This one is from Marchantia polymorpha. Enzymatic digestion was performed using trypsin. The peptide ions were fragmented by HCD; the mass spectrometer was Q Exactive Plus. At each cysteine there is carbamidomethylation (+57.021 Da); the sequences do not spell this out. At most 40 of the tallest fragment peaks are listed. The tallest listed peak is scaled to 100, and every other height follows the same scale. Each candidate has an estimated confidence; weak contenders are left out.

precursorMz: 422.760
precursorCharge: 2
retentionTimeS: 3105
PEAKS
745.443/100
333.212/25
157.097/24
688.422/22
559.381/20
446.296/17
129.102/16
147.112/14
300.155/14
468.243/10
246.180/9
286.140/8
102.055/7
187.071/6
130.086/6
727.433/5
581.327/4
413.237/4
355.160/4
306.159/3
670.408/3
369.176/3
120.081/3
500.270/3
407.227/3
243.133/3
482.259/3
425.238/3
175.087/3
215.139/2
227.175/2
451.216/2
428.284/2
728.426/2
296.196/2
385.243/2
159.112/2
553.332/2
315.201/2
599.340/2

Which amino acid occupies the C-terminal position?
Lysine, written K.

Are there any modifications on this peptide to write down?
No, none.

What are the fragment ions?
* 147.11 = y1 +K
* 246.18 = y2 +V
* 333.21 = y3 +S
* 446.30 = y4 +L
* 559.38 = y5 +L
* 688.42 = y6 +E
* 745.44 = y7 +G
* 157.10 = b2 +VG
* 286.14 = b3 +E
* 599.34 = b6 +LLS
* 130.09 = y1-NH3
* 315.20 = y3-H2O
* 428.28 = y4-H2O
* 215.14 = y4-NH3^2
* 670.41 = y6-H2O
* 727.43 = y7-H2O
* 581.33 = b6-H2O
* 129.10 = a2
* 187.07 = int. GE
* 227.18 = int. LL
* 243.13 = int. EL
* 300.16 = int. GEL
* 413.24 = int. GELL
* 102.06 = imm E

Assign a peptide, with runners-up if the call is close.
VGELLSVK - secure, 99%